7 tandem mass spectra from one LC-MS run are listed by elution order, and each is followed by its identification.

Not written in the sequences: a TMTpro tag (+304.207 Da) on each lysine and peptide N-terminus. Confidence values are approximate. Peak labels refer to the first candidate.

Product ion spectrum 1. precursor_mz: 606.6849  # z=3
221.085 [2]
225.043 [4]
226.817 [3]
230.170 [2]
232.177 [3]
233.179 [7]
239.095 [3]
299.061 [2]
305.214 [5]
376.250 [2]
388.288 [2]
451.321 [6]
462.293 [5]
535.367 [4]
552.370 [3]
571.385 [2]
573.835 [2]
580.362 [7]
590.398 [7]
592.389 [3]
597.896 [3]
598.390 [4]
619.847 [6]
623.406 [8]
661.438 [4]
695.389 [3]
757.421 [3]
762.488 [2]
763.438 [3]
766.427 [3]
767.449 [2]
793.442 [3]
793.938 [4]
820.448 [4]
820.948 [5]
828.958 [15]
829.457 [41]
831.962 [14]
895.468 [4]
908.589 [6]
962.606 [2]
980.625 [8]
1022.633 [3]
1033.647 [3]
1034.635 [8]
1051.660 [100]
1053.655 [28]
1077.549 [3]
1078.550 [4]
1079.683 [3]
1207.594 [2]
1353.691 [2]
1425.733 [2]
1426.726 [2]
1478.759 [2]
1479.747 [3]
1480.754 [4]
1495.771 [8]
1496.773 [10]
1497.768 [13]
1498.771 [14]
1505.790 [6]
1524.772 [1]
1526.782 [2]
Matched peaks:
580.36 → y2
451.32 → y1
619.85 → b6(2+)
462.29 → b3(2+)
305.21 → cleaved tag
895.47 → y5
766.43 → y4
695.39 → y3
376.25 → b1
Possible peptides:
1. AKDEADEK (very likely)

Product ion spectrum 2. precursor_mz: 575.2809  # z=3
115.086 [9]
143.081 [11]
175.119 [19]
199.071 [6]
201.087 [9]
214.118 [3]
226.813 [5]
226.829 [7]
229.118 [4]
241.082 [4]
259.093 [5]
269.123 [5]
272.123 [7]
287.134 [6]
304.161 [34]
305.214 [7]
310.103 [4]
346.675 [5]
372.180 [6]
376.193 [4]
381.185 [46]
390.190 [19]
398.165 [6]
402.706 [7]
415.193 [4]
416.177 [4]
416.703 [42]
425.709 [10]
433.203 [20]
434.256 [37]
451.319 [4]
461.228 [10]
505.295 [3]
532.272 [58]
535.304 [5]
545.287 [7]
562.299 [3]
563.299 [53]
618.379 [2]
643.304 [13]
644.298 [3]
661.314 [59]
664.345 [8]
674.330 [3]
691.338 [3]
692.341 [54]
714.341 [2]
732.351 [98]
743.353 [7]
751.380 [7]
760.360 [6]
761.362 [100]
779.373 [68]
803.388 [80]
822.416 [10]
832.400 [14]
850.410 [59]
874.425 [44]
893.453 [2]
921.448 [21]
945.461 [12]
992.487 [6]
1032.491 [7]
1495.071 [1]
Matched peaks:
761.36 → b4-H2O
732.35 → y6
803.39 → y7
779.37 → b4
661.31 → y5
850.41 → b5
532.27 → y4
692.34 → b3
563.30 → b2
874.43 → y8
434.26 → b1
304.16 → y2
921.45 → b6
433.20 → y3
175.12 → y1
832.40 → b5-H2O
643.30 → y5-H2O
945.46 → y9
143.08 → int AA
822.42 → a5
115.09 → int AA-CO
201.09 → int AE
664.35 → a3
751.38 → a4
1032.49 → y10
305.21 → cleaved tag
545.29 → b2-H2O
272.12 → int AAE
287.13 → y2-NH3
992.49 → b7
259.09 → int EE
535.30 → a2
229.12 → int EV
241.08 → int EE-H2O
415.19 → y3-H2O
416.18 → y3-NH3
214.12 → int AAA
674.33 → b3-H2O
893.45 → a6
714.34 → y6-H2O
Possible peptides:
1. EEESAAAAEVEER (near certain)

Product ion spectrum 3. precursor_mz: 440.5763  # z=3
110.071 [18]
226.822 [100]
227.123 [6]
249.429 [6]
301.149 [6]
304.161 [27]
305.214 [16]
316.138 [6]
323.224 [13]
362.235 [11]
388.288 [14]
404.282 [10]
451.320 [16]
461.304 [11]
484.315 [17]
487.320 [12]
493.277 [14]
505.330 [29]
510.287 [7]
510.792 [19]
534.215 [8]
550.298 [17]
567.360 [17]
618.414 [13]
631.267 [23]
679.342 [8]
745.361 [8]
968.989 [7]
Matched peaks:
505.33 → b2
304.16 → y2
631.27 → y5
305.21 → cleaved tag
618.41 → b3
487.32 → b2-H2O
404.28 → b1
534.22 → y4
316.14 → y5(2+)
Possible peptides:
1. VTIAPDDER (near certain)

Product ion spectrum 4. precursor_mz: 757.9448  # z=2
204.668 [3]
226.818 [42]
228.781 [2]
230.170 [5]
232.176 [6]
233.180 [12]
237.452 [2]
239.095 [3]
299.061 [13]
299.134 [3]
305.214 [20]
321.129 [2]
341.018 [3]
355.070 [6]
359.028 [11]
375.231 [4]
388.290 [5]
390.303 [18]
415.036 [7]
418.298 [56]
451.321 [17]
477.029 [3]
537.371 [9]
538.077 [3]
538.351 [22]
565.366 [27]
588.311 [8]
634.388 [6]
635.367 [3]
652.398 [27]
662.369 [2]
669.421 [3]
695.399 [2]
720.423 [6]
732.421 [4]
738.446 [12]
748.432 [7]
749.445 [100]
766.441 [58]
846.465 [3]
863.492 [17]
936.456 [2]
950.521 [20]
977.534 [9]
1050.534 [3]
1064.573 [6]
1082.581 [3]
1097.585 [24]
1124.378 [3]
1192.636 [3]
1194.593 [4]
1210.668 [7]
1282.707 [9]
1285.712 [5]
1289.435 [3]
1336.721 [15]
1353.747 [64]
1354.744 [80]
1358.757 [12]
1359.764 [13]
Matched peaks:
749.45 → y4
766.44 → b4
418.30 → b1
565.37 → b2
652.40 → b3
1097.59 → y7
538.35 → y2
950.52 → y6
305.21 → cleaved tag
390.30 → a1
863.49 → b5
451.32 → y1
738.45 → a4
977.53 → b6
537.37 → a2
748.43 → b4-H2O
1064.57 → b7
634.39 → b3-H2O
732.42 → y4-NH3
375.23 → y4(2+)
635.37 → y3-NH3
846.47 → b5-NH3
299.13 → int SNP
Possible peptides:
1. LFSNPNSK (near certain)

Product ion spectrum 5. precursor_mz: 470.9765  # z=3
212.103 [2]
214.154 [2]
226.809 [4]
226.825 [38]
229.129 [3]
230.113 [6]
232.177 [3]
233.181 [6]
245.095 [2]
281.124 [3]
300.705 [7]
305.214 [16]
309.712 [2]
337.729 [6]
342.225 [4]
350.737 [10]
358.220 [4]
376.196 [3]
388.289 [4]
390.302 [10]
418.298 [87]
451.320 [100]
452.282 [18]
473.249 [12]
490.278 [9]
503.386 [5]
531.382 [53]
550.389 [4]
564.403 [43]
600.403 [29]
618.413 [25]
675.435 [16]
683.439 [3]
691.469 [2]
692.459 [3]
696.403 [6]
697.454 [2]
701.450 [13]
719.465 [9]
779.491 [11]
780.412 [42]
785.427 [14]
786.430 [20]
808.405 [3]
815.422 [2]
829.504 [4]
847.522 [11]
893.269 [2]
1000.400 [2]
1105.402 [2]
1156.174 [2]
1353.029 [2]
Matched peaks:
451.32 → y1
418.30 → b1
531.38 → b2
564.40 → y2
600.40 → b3-H2O
618.41 → b3
675.44 → y3-NH3
305.21 → cleaved tag
701.45 → b4-H2O
847.52 → b5
390.30 → a1
719.47 → b4
230.11 → int TQ
503.39 → a2
829.50 → b5-H2O
692.46 → y3
691.47 → a4
212.10 → int TQ-H2O
Possible peptides:
1. LISTQLK (near certain)

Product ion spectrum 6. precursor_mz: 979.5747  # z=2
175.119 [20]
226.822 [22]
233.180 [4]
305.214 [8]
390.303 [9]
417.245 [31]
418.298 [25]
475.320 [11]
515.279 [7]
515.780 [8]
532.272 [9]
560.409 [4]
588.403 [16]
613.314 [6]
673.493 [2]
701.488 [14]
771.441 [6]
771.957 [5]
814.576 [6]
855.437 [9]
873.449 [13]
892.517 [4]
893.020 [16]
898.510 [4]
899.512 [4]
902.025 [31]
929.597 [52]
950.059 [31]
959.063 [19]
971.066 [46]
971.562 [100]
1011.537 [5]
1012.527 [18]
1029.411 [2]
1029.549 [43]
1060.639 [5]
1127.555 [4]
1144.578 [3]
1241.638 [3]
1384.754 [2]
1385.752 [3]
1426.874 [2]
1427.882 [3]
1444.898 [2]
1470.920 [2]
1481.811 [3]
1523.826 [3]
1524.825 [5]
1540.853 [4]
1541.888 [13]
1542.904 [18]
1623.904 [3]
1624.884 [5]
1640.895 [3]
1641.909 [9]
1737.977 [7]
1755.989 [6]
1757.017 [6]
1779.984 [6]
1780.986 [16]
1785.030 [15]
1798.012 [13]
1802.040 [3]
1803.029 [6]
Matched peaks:
971.56 → precursor-NH3(2+)+i
929.60 → b6
971.07 → precursor-NH3(2+)
1029.55 → y8
417.25 → y3
418.30 → b1
175.12 → y1
1012.53 → y8-NH3
588.40 → b3
701.49 → b4
475.32 → b2
532.27 → y4
390.30 → a1
515.78 → y8(2+)+i
305.21 → cleaved tag
515.28 → y8(2+)
814.58 → b5
1524.83 → y13-NH3+i
1011.54 → y8-H2O
1060.64 → b7
1540.85 → y13
899.51 → y7+i
560.41 → a3
1127.56 → y9-NH3
898.51 → y7
892.52 → b13(2+)
1144.58 → y9
1523.83 → y13-NH3
1427.88 → b10+i
1426.87 → b10
673.49 → a4
Possible peptides:
1. IGLLLDMPLRDIER (near certain)

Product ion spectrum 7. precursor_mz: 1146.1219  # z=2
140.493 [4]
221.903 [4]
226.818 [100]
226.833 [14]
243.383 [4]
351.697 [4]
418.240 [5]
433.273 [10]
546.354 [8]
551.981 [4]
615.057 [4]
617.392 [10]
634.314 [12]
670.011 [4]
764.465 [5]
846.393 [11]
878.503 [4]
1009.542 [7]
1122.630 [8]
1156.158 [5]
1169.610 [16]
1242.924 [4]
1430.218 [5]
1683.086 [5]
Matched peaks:
1169.61 → y11
634.31 → y6
846.39 → y8
433.27 → b1
617.39 → b3
1122.63 → b7
546.35 → b2
1009.54 → b6
764.47 → b4
418.24 → y4
878.50 → b5
Possible peptides:
1. QLAFNMLPLLPDSEGSVR (near certain)

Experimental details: The enzyme used for digestion was trypsin. Spectra were acquired on Orbitrap Fusion Lumos.